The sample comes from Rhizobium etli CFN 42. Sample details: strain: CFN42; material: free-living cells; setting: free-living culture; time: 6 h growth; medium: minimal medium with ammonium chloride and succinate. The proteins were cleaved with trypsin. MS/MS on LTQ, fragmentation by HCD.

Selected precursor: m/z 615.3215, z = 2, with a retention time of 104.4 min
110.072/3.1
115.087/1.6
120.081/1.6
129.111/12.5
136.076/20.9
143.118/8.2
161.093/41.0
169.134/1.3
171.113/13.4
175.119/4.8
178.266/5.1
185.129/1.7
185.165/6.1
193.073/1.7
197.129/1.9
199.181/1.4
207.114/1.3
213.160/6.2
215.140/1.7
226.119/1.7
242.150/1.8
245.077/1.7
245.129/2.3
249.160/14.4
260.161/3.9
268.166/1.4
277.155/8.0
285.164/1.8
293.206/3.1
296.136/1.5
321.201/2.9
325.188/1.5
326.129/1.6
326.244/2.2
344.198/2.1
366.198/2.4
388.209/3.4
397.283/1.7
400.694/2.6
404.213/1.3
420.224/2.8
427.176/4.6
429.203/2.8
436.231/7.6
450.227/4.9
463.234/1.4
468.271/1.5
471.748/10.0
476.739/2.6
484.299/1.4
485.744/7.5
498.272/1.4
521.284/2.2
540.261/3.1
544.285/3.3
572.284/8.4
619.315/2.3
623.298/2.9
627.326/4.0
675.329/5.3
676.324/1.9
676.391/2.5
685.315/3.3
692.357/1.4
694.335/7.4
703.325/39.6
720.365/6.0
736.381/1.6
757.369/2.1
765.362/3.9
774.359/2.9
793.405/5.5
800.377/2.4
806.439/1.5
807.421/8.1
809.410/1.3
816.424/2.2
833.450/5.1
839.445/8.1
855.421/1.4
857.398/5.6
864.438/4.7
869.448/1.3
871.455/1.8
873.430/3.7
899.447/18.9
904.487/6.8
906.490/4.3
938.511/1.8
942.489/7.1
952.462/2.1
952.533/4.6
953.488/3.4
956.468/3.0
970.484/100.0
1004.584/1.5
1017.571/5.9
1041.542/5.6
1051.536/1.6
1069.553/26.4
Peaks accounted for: y2 +AA at 161.093; y3 +V at 260.161; y10 at 953.488; b2 +YL at 277.155; b5 +TGH at 572.284; b6 +M at 703.325; b7 +P at 800.377; b7++ at 400.694; b8 +V at 899.447; b8++ at 450.227; b9 +A at 970.484; b9++ at 485.744; b10 +V at 1069.553; y3-H2O at 242.150; b6-H2O at 685.315; b9-H2O++ at 476.739; b10-H2O at 1051.536; a2 at 249.160; a5 at 544.285; a6 at 675.329; a8 at 871.455; a9 at 942.489; internal VA-CO at 143.118; internal PV-CO at 169.134; internal VA at 171.113; internal PV at 197.129; internal LT at 215.140; internal PVA at 268.166; internal TGH at 296.136; internal GHM at 326.129; internal TGHM at 427.176; imm(H) at 110.072; imm(Y) at 136.076
Sequence: YLTGHMPVAVAA, 99%
Modified residues: none | Formula: C56H88N14O15S | Calculated monoisotopic mass: 1228.6274 Da | Protein match: Thioredoxin reductase (trxBch, Q2K5Z4) | Position in protein: 312-323 | Protein's organism: Rhizobium etli | Termini: one end was not made by the enzyme | Order not shown by the fragments: Y1-L2, T3-H5